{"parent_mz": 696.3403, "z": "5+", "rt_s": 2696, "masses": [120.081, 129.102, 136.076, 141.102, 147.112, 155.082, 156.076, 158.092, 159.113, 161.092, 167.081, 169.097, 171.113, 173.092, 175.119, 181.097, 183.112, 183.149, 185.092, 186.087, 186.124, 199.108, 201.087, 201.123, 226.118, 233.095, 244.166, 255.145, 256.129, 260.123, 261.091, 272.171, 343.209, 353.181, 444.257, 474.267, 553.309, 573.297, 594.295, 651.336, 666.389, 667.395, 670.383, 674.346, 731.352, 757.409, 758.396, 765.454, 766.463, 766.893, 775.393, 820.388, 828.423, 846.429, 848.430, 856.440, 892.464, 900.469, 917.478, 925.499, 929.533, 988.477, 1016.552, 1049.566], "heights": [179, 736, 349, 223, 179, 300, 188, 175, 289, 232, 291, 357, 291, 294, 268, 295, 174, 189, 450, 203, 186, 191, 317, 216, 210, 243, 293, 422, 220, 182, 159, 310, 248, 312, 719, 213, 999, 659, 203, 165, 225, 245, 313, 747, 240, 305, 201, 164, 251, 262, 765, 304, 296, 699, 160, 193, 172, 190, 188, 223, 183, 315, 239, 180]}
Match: EMEDELQKTVPKEEHAGAPAPTATAATTETAPR (strong, 90%)
Elemental formula: C146H237N41O55S
Mass error: -2.2 ppm
Explained intensity: 32%
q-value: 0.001
Precursor neutral mass: 3476.665 Da
Annotation: y(7) (775.393) | y(6) (674.346) | y(4) (444.257) | y(8) (846.429) | y(5) (573.297) | y(2)-NH3 (255.145) | y(2) (272.171) | y(8)-H2O (828.423) | y(1) (175.119) | y(3) (343.209) | a(2) (233.095) | internal GAP (226.118) | y(9) (917.478) | y(1)-NH3 (158.092) | b(2) (261.091)

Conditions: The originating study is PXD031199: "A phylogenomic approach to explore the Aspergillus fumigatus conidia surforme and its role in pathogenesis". Conditions of this sample: material: conidial surface peptides (trypsin shaving); medium: potato dextrose agar. Peptides were produced with trypsin as the protease. Tandem mass spectra were obtained on Q Exactive HF.